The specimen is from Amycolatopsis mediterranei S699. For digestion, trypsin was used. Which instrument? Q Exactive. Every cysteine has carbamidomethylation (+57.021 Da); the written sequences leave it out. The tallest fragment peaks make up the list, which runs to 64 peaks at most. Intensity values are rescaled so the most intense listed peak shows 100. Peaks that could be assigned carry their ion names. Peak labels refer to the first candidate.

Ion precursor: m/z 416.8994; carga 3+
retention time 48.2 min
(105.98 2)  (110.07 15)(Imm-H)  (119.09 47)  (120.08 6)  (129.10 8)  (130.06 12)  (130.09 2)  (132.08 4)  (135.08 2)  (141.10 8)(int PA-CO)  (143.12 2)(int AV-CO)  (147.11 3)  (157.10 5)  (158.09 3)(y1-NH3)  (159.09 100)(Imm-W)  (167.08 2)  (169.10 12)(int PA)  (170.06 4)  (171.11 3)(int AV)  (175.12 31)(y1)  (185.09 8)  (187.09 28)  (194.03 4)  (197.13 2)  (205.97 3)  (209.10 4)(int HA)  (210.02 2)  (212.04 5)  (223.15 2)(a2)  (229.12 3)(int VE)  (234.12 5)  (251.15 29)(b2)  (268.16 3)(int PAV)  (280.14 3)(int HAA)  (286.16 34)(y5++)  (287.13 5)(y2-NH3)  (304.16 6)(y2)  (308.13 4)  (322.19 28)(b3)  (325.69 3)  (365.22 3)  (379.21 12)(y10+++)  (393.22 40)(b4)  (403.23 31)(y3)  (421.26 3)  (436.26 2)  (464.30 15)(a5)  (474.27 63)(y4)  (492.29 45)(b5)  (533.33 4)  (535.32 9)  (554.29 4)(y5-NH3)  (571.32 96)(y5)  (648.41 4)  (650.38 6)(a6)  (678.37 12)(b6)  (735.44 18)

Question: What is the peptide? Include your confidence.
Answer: LHAAVWPAVER
Probability: 99%
Next best: none